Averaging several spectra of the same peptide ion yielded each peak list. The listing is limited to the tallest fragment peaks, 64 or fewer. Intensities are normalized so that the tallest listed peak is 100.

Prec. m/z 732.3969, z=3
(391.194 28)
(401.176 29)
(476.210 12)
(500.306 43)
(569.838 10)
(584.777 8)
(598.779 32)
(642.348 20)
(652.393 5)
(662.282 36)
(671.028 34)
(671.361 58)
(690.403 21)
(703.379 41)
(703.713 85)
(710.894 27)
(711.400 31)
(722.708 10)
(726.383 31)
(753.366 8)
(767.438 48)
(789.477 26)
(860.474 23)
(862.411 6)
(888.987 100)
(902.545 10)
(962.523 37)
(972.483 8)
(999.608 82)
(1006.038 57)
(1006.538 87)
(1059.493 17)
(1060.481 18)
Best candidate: SPSFGWIFHHPLVTSLITR
Conf.: almost certain
Other candidates: n/a
Matched intensity: 91% | Residues the ladder does not order: F8-H9, T14-R19
Labelled peaks: 401.176: b4-H2O, 476.210: b5, 500.306: y9^2, 598.779: b10^2, 662.282: b6, 671.028: y17^3, 671.361: y17^3+i, 690.403: y6, 703.379: y18^3, 703.713: y18^3+i, 710.894: y12^2, 711.400: y12^2+i, 726.383: precursor-H2O^3, 753.366: b13^2, 767.438: y13^2, 789.477: y7, 860.474: y14^2, 888.987: y15^2, 902.545: y8, 962.523: y16^2, 999.608: y9, 1006.038: y17^2, 1006.538: y17^2+i, 1059.493: b9, 1060.481: b9+i

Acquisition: Biological source: Zea mays. Fragmentation by CID.